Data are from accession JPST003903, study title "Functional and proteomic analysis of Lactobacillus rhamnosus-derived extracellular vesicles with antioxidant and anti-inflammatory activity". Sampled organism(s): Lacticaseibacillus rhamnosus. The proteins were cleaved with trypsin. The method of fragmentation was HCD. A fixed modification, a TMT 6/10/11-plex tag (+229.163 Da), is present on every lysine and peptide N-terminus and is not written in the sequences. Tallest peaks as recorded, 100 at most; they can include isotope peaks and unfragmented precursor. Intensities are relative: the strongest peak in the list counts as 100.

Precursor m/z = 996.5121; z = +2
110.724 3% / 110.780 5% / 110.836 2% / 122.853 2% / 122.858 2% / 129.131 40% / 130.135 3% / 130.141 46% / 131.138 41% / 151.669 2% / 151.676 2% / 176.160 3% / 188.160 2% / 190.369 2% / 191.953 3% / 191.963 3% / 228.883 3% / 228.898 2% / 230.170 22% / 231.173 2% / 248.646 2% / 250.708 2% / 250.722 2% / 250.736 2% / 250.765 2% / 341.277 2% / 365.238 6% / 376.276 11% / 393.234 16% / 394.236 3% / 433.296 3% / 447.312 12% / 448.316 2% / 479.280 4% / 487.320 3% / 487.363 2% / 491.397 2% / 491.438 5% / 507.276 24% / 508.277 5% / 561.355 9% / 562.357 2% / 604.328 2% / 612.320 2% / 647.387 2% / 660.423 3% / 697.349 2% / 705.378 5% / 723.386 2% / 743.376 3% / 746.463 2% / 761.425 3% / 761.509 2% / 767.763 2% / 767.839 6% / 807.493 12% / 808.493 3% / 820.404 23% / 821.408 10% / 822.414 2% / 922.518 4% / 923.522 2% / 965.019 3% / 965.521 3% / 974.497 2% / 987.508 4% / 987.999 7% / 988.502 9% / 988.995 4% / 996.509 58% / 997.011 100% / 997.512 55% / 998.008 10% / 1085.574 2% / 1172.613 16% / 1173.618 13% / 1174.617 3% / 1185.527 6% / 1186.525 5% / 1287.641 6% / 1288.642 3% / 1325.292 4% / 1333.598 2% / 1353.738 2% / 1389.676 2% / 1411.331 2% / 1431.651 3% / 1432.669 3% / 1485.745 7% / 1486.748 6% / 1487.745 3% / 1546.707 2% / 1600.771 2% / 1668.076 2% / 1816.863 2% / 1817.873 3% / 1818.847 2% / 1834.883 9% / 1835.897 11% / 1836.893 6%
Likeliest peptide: YNPTN(deam)SYDFVNAK [0.99]
Elemental formula: C85[13C]8H136N18[15N]2O28 | Monoisotopic mass: 1991.0042 Da | Mass error: +2.7 ppm | Bonds covered: 12 of 12 | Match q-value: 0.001
Fragment assignments: 376.276 [y1], 447.312 [y2], 561.355 [y3], 660.423 [y4], 807.493 [y5], 922.518 [y6], 1085.574 [y7], 1172.613 [y8], 1287.641 [y9], 1485.745 [y11], 743.376 [y11++], 393.234 [b1], 507.276 [b2], 604.328 [b3], 705.378 [b4], 820.404 [b5], 1185.527 [b8], 1431.651 [b10], 365.238 [a1], 479.280 [a2], 987.508 [p-H2O++], 987.999 [p-NH3++], 996.509 [p++], 230.170 [intact tag], 129.131 [reporter], 130.135 [reporter], 130.141 [reporter], 131.138 [reporter], 231.173 [intact tag M+1], 394.236 [b1 M+1], 448.316 [y2 M+1], 508.277 [b2 M+1], 562.357 [y3 M+1], 808.493 [y5 M+1], 821.408 [b5 M+1], 822.414 [b5 M+2], 923.522 [y6 M+1], 988.502 [p-NH3++ M+1], 988.995 [p-NH3++ M+2], 997.011 [p++ M+1], 997.512 [p++ M+2], 998.008 [p++ M+3], 1173.618 [y8 M+1], 1174.617 [y8 M+2], 1186.525 [b8 M+1], 1288.642 [y9 M+1], 1486.748 [y11 M+1], 1487.745 [y11 M+2]